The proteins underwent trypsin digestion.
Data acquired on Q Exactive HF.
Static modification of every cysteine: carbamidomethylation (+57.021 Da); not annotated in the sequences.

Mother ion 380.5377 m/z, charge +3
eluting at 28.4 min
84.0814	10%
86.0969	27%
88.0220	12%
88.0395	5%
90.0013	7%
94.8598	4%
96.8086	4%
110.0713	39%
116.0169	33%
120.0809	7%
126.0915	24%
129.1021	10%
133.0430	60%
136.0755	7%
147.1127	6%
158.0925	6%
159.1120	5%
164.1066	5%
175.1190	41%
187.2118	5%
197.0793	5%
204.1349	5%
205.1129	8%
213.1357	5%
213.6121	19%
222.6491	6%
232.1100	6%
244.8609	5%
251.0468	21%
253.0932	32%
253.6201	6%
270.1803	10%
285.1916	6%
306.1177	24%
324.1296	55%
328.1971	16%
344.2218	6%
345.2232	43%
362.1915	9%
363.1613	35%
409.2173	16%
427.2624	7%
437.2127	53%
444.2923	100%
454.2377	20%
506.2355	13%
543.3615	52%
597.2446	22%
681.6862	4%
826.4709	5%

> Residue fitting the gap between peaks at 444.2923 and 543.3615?
Difference 99.0692, in line with valine (V) (residue mass 99.0684).

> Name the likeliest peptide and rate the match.
1) HDALCVVK[Acetyl]R | very strong, 99%

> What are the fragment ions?
86.0969 is imm. L/I, 88.0395 is imm. D, 110.0713 is imm. H, 126.0915 is imm. K(ac)-NH3, 133.0430 is imm. C(cam), 158.0925 is y1-NH3, 175.1190 is y1, 222.6491 is y3++, 253.0932 is b2, 270.1803 is int VK[Acetyl], 306.1177 is b3-H2O, 324.1296 is b3, 328.1971 is y2-NH3, 345.2232 is y2, 409.2173 is a4, 427.2624 is y3-NH3, 437.2127 is b4, 444.2923 is y3, 543.3615 is y4, 597.2446 is b5

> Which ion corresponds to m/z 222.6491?
Ion y3++ is the peak at m/z 222.6491: the last 3 residues (VKR), charge 2+.

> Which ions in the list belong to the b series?
b2, b3, b4 and b5.